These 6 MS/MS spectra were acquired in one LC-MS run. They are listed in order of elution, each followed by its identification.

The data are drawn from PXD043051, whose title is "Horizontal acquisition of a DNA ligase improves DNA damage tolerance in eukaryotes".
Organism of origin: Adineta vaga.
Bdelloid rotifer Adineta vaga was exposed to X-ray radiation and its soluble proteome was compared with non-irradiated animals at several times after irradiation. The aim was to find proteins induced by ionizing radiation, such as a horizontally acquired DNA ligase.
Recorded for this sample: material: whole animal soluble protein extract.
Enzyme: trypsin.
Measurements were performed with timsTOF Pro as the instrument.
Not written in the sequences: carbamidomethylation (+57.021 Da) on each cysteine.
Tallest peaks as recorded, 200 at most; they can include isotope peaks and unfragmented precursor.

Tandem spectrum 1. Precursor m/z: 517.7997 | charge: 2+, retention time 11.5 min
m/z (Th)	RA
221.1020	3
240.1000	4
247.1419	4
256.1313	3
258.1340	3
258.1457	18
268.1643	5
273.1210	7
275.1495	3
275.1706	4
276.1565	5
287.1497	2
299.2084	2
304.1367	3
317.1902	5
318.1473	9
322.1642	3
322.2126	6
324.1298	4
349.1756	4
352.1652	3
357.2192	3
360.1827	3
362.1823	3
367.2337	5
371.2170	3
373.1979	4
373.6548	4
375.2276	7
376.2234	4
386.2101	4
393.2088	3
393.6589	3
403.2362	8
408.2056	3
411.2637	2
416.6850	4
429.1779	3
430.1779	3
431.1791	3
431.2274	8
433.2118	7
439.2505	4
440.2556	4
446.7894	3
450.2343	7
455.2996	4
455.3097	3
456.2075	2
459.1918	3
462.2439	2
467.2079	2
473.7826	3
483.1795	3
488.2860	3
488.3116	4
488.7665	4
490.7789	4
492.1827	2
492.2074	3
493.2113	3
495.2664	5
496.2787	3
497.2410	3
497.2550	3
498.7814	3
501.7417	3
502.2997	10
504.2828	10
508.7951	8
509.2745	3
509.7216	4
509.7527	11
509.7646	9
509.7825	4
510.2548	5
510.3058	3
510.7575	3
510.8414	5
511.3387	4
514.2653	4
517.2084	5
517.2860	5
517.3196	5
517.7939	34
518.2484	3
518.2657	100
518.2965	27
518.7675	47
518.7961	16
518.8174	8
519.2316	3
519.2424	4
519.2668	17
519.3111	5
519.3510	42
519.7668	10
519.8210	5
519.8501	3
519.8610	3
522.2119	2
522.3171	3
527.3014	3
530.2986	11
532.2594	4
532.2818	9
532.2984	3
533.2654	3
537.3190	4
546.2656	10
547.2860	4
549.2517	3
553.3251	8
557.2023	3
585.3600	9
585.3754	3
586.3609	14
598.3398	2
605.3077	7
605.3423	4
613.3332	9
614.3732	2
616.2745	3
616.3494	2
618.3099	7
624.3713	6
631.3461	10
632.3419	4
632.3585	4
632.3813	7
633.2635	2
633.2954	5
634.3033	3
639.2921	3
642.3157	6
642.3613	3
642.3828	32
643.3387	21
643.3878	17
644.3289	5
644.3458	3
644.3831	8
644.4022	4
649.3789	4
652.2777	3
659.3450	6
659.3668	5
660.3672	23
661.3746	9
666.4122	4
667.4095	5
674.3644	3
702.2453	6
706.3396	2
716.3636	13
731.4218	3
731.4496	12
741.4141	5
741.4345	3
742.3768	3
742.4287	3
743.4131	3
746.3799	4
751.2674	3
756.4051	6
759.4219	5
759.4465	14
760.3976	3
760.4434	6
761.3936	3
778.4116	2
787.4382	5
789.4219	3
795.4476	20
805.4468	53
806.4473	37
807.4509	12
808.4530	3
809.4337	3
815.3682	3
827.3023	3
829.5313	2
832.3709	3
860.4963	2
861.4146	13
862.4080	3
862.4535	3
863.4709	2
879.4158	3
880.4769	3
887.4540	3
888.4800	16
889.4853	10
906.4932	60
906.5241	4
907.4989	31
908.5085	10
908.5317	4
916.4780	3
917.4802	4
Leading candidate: KTYGPIVEK
Confidence: almost certain
Modifications: none
Calculated monoisotopic mass: 1033.5808 Da
Backbone bonds with an ion: 8 of 8
Ion assignments:
276.1565: y2
375.2276: y3
488.3116: y4
585.3600: y5
642.3828: y6
805.4468: y7
906.4932: y8
393.2088: b3
450.2343: b4
547.2860: b5
660.3672: b6
759.4465: b7
888.4800: b8
258.1457: y2-H2O
357.2192: y3-H2O
624.3713: y6-H2O
787.4382: y7-H2O
433.2118: b4-NH3
642.3613: b6-H2O
643.3387: b6-NH3
741.4345: b7-H2O
371.2170: b7-H2O^2
632.3813: a6
731.4496: a7
508.7951: precursor-H2O^2
509.2745: precursor-NH3^2
517.7939: precursor^2
268.1643: int(GPI)
318.1473: int(YGP)
367.2337: int(GPIV)
431.2274: int(YGPI)
518.2965: precursor^2 M+1
518.7961: precursor^2 M+2
643.3878: y6 M+1
644.3458: b6-NH3 M+1
661.3746: b6 M+1
760.4434: b7 M+1
806.4473: y7 M+1
807.4509: y7 M+2
808.4530: y7 M+3
889.4853: b8 M+1
907.4989: y8 M+1
908.5085: y8 M+2

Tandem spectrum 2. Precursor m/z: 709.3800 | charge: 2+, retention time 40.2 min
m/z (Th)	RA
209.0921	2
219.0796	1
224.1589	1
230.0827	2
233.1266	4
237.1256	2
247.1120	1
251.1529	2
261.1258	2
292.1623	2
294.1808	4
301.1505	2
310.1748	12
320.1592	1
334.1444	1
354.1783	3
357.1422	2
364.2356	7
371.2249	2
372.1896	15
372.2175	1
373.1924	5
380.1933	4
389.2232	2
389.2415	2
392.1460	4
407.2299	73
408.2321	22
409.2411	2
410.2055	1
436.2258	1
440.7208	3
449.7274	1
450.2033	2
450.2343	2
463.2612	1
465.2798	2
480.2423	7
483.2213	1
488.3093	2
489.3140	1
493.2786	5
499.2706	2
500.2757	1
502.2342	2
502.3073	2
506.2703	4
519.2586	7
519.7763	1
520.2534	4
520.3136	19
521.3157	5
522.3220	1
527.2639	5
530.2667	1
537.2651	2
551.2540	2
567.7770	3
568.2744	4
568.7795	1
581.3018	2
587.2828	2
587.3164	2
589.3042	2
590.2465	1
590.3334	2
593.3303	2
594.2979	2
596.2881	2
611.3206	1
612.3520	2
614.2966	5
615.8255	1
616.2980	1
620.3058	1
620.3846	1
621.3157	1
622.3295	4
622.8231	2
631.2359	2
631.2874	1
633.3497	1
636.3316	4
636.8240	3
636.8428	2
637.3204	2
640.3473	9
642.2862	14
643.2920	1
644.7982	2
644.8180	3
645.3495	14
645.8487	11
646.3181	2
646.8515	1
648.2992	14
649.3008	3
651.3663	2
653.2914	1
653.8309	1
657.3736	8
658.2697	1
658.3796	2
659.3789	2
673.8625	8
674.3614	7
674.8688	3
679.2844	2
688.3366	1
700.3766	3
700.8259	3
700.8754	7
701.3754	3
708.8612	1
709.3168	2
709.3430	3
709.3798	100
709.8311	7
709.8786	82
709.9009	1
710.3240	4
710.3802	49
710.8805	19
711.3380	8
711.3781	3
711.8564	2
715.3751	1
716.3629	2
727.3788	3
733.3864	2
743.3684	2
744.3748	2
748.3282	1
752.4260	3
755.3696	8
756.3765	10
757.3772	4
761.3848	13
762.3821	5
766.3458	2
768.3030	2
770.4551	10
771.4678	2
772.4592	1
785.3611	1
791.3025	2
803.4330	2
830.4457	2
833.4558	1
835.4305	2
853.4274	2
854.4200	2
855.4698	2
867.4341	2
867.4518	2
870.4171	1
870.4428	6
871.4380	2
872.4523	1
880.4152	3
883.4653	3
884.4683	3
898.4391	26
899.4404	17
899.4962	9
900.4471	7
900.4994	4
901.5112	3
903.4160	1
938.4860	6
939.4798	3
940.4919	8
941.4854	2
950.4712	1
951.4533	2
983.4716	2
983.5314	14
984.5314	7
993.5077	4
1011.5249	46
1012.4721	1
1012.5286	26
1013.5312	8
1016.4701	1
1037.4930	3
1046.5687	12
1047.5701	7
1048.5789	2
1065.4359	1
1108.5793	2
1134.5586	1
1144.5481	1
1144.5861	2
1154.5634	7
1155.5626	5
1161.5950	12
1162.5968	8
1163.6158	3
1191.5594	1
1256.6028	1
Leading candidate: AGKDFELHIPYK
Confidence: almost certain
Modifications: none
Calculated monoisotopic mass: 1416.7402 Da
Backbone bonds with an ion: 11 of 11
Ion assignments:
310.1748: y2
407.2299: y3
520.3136: y4
657.3736: y5
770.4551: y6
899.4962: y7
1046.5687: y8
1161.5950: y9
581.3018: y9^2
645.3495: y10^2
673.8625: y11^2
372.1896: b4
519.2586: b5
648.2992: b6
761.3848: b7
898.4391: b8
449.7274: b8^2
1011.5249: b9
506.2703: b9^2
1108.5793: b10
636.3316: b11^2
502.3073: y4-H2O
640.3473: y5-NH3
1144.5861: y9-NH3
636.8428: y10-NH3^2
354.1783: b4-H2O
502.2342: b5-NH3
743.3684: b7-H2O
440.7208: b8-H2O^2
993.5077: b9-H2O
620.3058: a6
733.3864: a7
870.4428: a8
983.5314: a9
700.3766: precursor-H2O^2
700.8754: precursor-NH3^2
709.3798: precursor^2
233.1266: int(PY-CO)
251.1529: int(LH)
261.1258: int(PY)
301.1505: int(GKD)
364.2356: int(LHI)
380.1933: int(ELH)
392.1460: int(DFE)
493.2786: int(ELHI)
527.2639: int(FELH)
373.1924: b4 M+1
408.2321: y3 M+1
521.3157: y4 M+1
522.3220: y4 M+2
645.8487: y10^2 M+1
649.3008: b6 M+1
658.3796: y5 M+1
674.3614: y11^2 M+1
674.8688: y11^2 M+2
701.3754: precursor-NH3^2 M+1
709.8786: precursor^2 M+1
710.3802: precursor^2 M+2
710.8805: precursor^2 M+3
744.3748: b7-H2O M+1
762.3821: b7 M+1
899.4404: b8 M+1
900.4471: b8 M+2
900.4994: y7 M+1
984.5314: a9 M+1
1012.5286: b9 M+1
1013.5312: b9 M+2
1047.5701: y8 M+1
1048.5789: y8 M+2
1162.5968: y9 M+1

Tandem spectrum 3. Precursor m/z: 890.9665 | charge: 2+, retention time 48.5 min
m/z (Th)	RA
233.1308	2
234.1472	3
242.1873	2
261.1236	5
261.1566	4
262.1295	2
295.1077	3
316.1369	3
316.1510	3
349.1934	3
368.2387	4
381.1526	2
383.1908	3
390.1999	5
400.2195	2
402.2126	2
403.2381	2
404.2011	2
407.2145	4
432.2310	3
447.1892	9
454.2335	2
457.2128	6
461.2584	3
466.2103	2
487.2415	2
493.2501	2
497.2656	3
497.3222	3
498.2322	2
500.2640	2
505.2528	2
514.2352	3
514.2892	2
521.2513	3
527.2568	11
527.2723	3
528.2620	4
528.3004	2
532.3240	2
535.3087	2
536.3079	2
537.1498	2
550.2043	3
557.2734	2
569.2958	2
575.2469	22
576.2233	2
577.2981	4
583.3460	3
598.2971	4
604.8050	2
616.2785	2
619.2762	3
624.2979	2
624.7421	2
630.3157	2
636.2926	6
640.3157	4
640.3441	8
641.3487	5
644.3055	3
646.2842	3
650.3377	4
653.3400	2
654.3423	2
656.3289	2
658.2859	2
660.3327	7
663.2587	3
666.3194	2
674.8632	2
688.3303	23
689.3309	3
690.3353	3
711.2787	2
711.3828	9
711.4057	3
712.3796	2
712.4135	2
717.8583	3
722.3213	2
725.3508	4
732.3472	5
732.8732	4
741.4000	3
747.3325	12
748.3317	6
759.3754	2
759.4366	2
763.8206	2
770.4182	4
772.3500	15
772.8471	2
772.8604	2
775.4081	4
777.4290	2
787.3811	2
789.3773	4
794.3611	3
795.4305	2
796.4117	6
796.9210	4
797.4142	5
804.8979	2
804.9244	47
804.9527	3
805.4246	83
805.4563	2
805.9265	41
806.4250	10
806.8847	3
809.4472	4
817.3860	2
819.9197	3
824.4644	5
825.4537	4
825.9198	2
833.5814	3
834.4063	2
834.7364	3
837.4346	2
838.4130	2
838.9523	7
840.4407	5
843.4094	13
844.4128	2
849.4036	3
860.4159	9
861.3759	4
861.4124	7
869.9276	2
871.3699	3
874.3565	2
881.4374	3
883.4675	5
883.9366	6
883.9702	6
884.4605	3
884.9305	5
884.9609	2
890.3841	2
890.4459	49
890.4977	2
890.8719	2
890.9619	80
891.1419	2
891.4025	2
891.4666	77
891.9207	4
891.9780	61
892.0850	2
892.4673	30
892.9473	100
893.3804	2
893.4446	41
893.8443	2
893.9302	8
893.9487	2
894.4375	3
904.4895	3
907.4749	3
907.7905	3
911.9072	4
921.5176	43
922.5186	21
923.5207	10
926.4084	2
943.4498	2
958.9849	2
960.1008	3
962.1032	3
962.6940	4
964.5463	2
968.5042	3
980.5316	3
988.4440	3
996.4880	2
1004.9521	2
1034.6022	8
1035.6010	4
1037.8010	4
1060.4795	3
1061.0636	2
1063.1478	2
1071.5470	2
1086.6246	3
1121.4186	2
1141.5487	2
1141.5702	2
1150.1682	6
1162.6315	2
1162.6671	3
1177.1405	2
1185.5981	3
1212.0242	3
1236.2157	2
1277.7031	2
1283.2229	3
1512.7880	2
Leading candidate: TAPYADQIPLAIHENK
Confidence: almost certain
Modifications: none
Calculated monoisotopic mass: 1779.9155 Da
Backbone bonds with an ion: 12 of 15
Protein: Neuroendocrine convertase 2 (EDS130_LOCUS23166, A0A814YNK8)
Ion assignments:
261.1566: y2
390.1999: y3
527.2568: y4
640.3441: y5
711.3828: y6
824.4644: y7
921.5176: y8
461.2584: y8^2
1034.6022: y9
1162.6671: y10
674.8632: y12^2
804.9244: y14^2
840.4407: y15^2
619.2762: b6
747.3325: b7
860.4159: b8
904.4895: y8-NH3
796.4117: y14-NH3^2
890.9619: precursor^2
381.1526: int(HEN)
447.1892: int(PYAD)
454.2335: int(DQIP)
532.3240: int(PLAIH)
575.2469: int(PYADQ)
688.3303: int(PYADQI)
528.2620: y4 M+1
641.3487: y5 M+1
689.3309: int(PYADQI) M+1
712.3796: y6 M+1
748.3317: b7 M+1
805.4246: y14^2 M+1
805.9265: y14^2 M+2
806.4250: y14^2 M+3
861.4124: b8 M+1
891.4666: precursor^2 M+1
922.5186: y8 M+1
923.5207: y8 M+2
1035.6010: y9 M+1

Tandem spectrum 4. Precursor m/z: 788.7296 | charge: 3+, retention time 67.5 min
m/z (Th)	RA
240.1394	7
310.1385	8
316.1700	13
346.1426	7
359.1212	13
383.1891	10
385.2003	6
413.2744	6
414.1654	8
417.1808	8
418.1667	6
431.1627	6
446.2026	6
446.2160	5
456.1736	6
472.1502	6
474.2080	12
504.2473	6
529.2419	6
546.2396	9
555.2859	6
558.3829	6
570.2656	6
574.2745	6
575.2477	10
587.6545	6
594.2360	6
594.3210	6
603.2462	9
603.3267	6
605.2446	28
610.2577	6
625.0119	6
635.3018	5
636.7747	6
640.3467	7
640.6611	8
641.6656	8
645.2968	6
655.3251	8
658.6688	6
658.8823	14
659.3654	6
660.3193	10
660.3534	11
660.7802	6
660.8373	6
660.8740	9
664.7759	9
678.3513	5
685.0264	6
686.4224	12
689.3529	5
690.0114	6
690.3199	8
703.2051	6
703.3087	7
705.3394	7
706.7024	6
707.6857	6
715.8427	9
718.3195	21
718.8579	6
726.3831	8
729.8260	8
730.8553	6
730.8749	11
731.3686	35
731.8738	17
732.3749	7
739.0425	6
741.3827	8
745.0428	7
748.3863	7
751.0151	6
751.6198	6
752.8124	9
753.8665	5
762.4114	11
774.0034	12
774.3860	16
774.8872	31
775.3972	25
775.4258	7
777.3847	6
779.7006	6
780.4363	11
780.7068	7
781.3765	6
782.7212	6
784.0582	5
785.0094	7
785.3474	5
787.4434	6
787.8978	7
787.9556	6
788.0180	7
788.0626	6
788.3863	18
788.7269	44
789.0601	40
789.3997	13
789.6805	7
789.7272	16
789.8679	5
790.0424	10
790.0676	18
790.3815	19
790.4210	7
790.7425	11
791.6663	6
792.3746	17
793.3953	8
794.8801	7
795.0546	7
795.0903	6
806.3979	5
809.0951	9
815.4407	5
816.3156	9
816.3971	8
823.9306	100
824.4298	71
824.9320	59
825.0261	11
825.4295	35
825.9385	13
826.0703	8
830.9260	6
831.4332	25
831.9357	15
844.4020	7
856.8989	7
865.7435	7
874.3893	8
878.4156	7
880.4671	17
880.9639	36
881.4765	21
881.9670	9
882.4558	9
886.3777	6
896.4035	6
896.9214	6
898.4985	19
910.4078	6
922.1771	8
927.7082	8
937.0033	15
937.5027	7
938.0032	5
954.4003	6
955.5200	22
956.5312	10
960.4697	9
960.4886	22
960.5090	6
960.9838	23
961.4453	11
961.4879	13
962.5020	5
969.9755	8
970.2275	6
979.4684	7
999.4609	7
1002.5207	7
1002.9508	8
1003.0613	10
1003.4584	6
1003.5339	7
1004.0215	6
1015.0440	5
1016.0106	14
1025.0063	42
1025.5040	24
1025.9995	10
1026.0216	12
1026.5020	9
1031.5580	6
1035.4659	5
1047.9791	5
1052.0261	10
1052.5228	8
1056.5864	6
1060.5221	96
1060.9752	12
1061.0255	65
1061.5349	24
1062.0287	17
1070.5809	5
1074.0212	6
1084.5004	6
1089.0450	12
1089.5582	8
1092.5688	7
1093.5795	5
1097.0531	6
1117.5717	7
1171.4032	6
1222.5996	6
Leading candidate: MIAECLPTENIHGPDEGILVR
Confidence: almost certain
Modifications: only the fixed ones
Calculated monoisotopic mass: 2363.1614 Da
Backbone bonds with an ion: 12 of 20
Ion assignments:
686.4224: y6
898.4985: y8
955.5200: y9
1092.5688: y10
603.3267: y11^2
660.3534: y12^2
823.9306: y15^2
880.4671: y16^2
960.4886: y17^2
1025.0063: y18^2
1060.5221: y19^2
745.0428: y20^3
316.1700: b3
605.2446: b5
718.3195: b6
705.3394: b12^2
881.4765: y8-NH3
594.3210: y11-H2O^2
1016.0106: y18-H2O^2
1052.0261: y19-NH3^2
782.7212: precursor-H2O^3
788.7269: precursor^3
789.0601: precursor^3 M+1
789.3997: precursor^3 M+2
789.7272: precursor^3 M+3
824.4298: y15^2 M+1
824.9320: y15^2 M+2
825.4295: y15^2 M+3
880.9639: y16^2 M+1
956.5312: y9 M+1
960.9838: y17^2 M+1
961.4879: y17^2 M+2
1025.5040: y18^2 M+1
1025.9995: y18^2 M+2
1026.5020: y18^2 M+3
1052.5228: y19-NH3^2 M+1
1061.0255: y19^2 M+1
1061.5349: y19^2 M+2
1062.0287: y19^2 M+3
1093.5795: y10 M+1

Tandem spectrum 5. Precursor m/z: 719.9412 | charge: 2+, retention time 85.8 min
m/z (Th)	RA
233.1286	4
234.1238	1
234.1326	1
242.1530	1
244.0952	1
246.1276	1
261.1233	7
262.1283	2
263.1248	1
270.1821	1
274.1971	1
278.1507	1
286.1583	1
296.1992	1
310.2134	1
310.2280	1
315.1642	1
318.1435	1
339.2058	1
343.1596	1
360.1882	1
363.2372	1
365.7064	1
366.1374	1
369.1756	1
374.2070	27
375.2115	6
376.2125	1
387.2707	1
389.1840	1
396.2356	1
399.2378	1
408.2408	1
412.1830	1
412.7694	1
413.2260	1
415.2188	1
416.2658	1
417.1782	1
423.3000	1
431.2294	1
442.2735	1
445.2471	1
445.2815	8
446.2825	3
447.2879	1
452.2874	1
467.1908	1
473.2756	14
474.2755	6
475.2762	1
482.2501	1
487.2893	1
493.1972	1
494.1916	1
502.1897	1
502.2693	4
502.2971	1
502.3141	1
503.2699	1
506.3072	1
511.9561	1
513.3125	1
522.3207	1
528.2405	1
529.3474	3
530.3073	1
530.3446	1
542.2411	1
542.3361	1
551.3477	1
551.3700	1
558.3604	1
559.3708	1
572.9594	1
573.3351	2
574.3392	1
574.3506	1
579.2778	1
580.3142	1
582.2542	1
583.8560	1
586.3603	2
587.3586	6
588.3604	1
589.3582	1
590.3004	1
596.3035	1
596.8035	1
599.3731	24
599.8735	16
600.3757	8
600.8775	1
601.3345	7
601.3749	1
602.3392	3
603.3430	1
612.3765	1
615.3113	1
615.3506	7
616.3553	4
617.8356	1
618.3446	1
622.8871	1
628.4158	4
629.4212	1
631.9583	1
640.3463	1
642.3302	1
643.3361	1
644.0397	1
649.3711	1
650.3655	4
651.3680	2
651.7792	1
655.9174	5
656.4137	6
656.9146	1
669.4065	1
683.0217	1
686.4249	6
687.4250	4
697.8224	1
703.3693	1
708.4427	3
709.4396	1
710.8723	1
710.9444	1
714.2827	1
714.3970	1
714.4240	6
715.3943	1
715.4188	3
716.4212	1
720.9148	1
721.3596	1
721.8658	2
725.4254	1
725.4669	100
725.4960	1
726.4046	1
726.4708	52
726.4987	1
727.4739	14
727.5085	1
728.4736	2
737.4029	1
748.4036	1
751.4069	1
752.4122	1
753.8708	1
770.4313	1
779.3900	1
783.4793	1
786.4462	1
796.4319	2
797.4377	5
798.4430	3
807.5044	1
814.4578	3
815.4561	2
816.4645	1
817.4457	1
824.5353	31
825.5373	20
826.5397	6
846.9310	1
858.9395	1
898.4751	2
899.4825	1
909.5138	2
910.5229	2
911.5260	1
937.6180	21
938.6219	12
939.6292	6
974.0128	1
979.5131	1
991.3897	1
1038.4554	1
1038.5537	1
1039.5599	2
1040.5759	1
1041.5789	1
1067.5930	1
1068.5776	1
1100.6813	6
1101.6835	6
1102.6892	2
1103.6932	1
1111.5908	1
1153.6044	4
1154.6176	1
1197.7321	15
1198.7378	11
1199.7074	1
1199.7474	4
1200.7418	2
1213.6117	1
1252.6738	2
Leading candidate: GALPYLVPVLLQR
Confidence: almost certain
Modifications: none
Calculated monoisotopic mass: 1437.8708 Da
Backbone bonds with an ion: 9 of 12
Ion assignments:
416.2658: y3
529.3474: y4
628.4158: y5
725.4669: y6
363.2372: y6^2
824.5353: y7
412.7694: y7^2
937.6180: y8
1100.6813: y9
1197.7321: y10
599.3731: y10^2
655.9174: y11^2
242.1530: b3
339.2058: b4
502.2693: b5
615.3506: b6
714.4240: b7
910.5229: b9
399.2378: y3-NH3
708.4427: y6-NH3
807.5044: y7-NH3
542.3361: y9-NH3^2
474.2755: a5
587.3586: a6
686.4249: a7
710.9444: precursor-H2O^2
233.1286: int(PY-CO)
261.1233: int(PY)
296.1992: int(VPV)
310.2134: int(LVP)
374.2070: int(LPY)
423.3000: int(PVLL)
445.2471: int(ALPY)
473.2756: int(PYLV)
487.2893: int(LPYL)
234.1326: int(PY-CO) M+1
262.1283: int(PY) M+1
375.2115: int(LPY) M+1
376.2125: int(LPY) M+2
475.2762: a5 M+1
503.2699: b5 M+1
588.3604: a6 M+1
599.8735: y10^2 M+1
600.3757: y10^2 M+2
600.8775: y10^2 M+3
616.3553: b6 M+1
629.4212: y5 M+1
656.4137: y11^2 M+1
656.9146: y11^2 M+2
687.4250: a7 M+1
709.4396: y6-NH3 M+1
726.4708: y6 M+1
727.4739: y6 M+2
728.4736: y6 M+3
825.5373: y7 M+1
826.5397: y7 M+2
911.5260: b9 M+1
938.6219: y8 M+1
939.6292: y8 M+2
1101.6835: y9 M+1
1102.6892: y9 M+2
1103.6932: y9 M+3
1198.7378: y10 M+1
1199.7474: y10 M+2
1200.7418: y10 M+3
Probably co-isolated: ANVNEIFFDLVR (2+), giving y3 387.2707, y4 502.2971, b5 528.2405, y5 649.3711, y6 796.4319

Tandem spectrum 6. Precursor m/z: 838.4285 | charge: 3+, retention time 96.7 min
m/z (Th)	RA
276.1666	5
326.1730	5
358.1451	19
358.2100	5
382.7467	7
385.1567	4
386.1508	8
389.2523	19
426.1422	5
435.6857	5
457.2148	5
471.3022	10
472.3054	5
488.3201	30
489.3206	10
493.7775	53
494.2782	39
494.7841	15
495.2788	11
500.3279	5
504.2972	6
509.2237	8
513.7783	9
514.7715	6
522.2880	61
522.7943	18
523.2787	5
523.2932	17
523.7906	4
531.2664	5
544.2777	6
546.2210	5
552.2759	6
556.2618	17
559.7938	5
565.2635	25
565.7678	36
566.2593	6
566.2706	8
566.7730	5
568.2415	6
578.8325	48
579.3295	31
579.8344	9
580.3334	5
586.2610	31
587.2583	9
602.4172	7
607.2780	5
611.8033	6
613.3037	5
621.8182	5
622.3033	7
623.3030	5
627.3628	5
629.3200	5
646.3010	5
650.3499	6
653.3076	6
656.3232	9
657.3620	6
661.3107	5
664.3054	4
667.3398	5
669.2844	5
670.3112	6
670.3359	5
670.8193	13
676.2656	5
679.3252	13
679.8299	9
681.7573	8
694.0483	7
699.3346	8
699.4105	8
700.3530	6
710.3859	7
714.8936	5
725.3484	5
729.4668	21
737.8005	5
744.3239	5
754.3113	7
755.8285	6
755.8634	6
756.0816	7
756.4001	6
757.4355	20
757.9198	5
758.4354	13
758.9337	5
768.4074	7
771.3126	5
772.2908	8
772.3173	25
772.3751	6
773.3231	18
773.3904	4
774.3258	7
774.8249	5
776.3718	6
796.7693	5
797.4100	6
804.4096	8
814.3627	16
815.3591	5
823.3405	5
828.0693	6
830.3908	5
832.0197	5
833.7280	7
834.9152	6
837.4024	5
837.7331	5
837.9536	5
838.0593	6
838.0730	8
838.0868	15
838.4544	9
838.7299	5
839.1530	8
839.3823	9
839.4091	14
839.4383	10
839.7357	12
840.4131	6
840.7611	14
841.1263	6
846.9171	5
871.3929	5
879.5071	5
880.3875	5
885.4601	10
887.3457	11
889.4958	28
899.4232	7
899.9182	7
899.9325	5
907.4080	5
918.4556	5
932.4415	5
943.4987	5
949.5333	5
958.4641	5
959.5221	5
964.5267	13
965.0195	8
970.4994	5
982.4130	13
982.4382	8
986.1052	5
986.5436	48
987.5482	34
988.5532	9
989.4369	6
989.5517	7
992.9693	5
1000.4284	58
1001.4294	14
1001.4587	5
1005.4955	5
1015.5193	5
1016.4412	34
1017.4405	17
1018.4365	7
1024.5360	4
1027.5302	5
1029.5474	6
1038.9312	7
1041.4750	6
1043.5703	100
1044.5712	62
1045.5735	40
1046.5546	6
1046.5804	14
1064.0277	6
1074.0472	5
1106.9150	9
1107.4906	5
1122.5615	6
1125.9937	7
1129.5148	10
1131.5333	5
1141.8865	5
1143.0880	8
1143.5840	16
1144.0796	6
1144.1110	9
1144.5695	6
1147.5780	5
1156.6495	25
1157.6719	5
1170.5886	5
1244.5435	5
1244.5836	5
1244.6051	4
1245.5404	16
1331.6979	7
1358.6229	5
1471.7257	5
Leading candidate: DLPMEIDGEPFLLGPCQIVITR
Confidence: almost certain
Modifications: only the fixed ones
Calculated monoisotopic mass: 2512.2706 Da
Backbone bonds with an ion: 17 of 21
Ion assignments:
276.1666: y2
389.2523: y3
488.3201: y4
729.4668: y6
889.4958: y7
986.5436: y8
493.7775: y8^2
1043.5703: y9
522.2880: y9^2
1156.6495: y10
578.8325: y10^2
757.4355: y13^2
964.5267: y17^2
1143.0880: y20^2
326.1730: b3
457.2148: b4
586.2610: b5
699.3346: b6
814.3627: b7
871.3929: b8
1000.4284: b9
1244.5435: b11
471.3022: y4-NH3
513.7783: y9-NH3^2
568.2415: b5-H2O
982.4130: b9-H2O
358.1451: int(PME)
386.1508: int(PCQ)
472.3054: y4-NH3 M+1
489.3206: y4 M+1
494.2782: y8^2 M+1
494.7841: y8^2 M+2
522.7943: y9^2 M+1
523.2932: y9^2 M+2
523.7906: y9^2 M+3
579.3295: y10^2 M+1
579.8344: y10^2 M+2
580.3334: y10^2 M+3
815.3591: b7 M+1
987.5482: y8 M+1
988.5532: y8 M+2
989.5517: y8 M+3
1001.4294: b9 M+1
1044.5712: y9 M+1
1045.5735: y9 M+2
1046.5804: y9 M+3
1143.5840: y20^2 M+1
1144.0796: y20^2 M+2